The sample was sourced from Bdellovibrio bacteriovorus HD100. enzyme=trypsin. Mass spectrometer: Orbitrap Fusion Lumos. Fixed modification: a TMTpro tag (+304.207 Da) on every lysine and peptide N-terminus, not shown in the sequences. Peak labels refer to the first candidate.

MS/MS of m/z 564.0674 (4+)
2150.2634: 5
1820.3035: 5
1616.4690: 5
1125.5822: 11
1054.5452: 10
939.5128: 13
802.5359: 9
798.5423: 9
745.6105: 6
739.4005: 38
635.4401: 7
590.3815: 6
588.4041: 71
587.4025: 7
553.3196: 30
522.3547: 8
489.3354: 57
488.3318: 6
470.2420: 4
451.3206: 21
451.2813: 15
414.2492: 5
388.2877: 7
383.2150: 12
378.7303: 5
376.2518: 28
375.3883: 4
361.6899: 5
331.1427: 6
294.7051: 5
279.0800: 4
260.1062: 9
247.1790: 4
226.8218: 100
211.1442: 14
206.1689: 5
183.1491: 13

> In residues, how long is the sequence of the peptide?
The peptide is 18 residues long.

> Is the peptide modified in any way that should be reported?
Negative.

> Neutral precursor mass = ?
2252.240 Da, the result of (m/z minus 1.00728) times 4.

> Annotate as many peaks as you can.
588.4041 b3, 489.3354 b2, 739.4005 y6, 553.3196 y5, 376.2518 b1, 211.1442 internal PL, 183.1491 internal PL-CO, 939.5128 y8, 383.2150 y3, 1125.5822 y10, 1054.5452 y9, 798.5423 b5, 260.1062 internal MQ, 331.1427 internal MQA, 361.6899 y6-NH3^2, 470.2420 internal PLMQ

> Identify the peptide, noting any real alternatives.
* AIVPLMQAADSIWGIHAR	99%

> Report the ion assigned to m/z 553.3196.
m/z 553.3196 is identified as y5, representing the last 5 residues (GIHAR), charge 1+.

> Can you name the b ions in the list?
b1, b2, b3 and b5.